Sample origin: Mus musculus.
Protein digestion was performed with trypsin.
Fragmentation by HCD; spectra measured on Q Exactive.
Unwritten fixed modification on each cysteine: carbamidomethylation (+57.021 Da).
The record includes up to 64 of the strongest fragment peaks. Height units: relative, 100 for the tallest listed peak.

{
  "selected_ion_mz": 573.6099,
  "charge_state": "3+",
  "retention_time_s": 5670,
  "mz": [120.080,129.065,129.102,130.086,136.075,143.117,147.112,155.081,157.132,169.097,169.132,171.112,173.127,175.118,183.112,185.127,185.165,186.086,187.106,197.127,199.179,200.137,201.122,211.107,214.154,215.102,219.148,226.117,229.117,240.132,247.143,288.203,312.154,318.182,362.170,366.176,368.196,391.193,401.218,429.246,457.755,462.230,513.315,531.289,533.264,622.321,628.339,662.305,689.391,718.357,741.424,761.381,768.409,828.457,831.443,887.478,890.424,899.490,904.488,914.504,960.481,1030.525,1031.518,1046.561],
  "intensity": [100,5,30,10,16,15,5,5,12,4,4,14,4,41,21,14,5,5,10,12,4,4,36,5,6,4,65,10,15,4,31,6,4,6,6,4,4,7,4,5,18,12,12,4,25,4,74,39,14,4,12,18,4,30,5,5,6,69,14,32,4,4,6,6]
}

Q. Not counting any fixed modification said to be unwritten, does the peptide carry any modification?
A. No modifications to list.

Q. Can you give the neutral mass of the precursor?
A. 1717.808 Da, which is the difference m/z − 1.00728 multiplied by 3.

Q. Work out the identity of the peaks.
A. 175.12 -> y1, 391.19 -> y3, 462.23 -> y4, 533.26 -> y5, 662.31 -> y6, 761.38 -> y7, 890.42 -> y8, 229.12 -> b2, 211.11 -> b2-H2O, 201.12 -> a2

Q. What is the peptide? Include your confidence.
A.
- EVGQSLSQEVEAASER	0.99
Likely interfering peptide: VFASLPQVER (2+, m/z 573.32): 247.14 -> b2, 318.18 -> b3, 531.29 -> y4, 628.34 -> y5, 741.42 -> y6, 828.46 -> y7, 899.49 -> y8, 1046.56 -> y9